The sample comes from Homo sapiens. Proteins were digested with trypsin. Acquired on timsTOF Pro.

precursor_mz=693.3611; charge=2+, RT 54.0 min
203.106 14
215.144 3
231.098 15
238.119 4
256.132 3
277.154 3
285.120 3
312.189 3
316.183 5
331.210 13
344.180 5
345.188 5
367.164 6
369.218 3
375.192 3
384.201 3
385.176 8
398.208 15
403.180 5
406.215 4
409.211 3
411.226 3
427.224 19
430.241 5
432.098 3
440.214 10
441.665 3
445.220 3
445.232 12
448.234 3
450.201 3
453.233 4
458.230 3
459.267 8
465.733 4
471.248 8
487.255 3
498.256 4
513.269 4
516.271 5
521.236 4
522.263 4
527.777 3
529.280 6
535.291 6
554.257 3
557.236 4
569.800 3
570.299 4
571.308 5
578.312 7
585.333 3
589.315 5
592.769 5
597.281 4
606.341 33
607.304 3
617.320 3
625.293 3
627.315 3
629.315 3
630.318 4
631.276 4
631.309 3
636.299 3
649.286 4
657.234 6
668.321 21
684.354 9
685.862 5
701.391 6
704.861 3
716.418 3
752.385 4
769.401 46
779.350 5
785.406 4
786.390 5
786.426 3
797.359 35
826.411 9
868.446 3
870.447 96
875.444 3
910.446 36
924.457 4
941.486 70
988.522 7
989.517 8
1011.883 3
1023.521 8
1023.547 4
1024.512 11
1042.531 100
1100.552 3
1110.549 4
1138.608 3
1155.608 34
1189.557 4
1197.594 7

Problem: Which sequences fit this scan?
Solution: TEITATYFQGVR (near certain)

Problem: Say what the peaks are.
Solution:
1042.53: y9
870.45: y7
941.49: y8
769.40: y6
1155.61: y10
606.34: y5
427.22: b4-H2O
231.10: b2
203.11: a2
331.21: y3
445.23: b4
1024.51: y9-H2O
684.35: prec-H2O²⁺
471.25: y8²⁺
459.27: y4
578.31: y10²⁺
344.18: b3
516.27: b5
316.18: a3
589.32: y5-NH3
924.46: y8-NH3
752.39: y6-NH3
498.26: b5-H2O
570.30: y10-NH3²⁺ iso1
1138.61: y10-NH3
617.32: b6
569.80: y10-NH3²⁺

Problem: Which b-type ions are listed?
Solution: b2, b3, b4, b5 and b6.

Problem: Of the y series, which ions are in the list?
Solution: y3, y4, y5, y6, y7, y8, y9 and y10.